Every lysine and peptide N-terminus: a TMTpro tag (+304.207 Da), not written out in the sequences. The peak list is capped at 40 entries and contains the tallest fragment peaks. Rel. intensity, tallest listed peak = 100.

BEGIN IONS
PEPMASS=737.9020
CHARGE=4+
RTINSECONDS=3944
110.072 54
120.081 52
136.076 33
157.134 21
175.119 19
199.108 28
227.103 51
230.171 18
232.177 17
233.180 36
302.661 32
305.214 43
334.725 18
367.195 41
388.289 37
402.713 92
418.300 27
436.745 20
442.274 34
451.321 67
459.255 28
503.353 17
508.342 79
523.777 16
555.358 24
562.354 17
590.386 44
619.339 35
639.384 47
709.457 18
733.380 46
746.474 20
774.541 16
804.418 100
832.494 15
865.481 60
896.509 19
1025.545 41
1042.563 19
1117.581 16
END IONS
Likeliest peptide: NAENAIEALKEYEPEMGK
Est. probability: 99%
Calculated monoisotopic mass: 2947.5783 Da | Precursor error: +0.2 ppm | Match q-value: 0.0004 | Observed mass: 2947.579 Da
Ions assigned: 136.076 [imm Y], 305.214 [whole tag], 451.321 [y1], 508.342 [y2], 619.339 [b3], 639.384 [y3], 733.380 [b4], 746.474 [int(EALK)], 804.418 [b5], 865.481 [y5], 896.509 [b11++], 1042.563 [b13++], 1117.581 [b8]

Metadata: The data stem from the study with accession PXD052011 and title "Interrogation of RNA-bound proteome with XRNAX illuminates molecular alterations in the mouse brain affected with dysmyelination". Sample source (organism): Mus musculus. Conditions of this sample: material: whole brain. Digestion enzyme: trypsin. Recorded with HCD fragmentation (instrument: Q Exactive HF-X).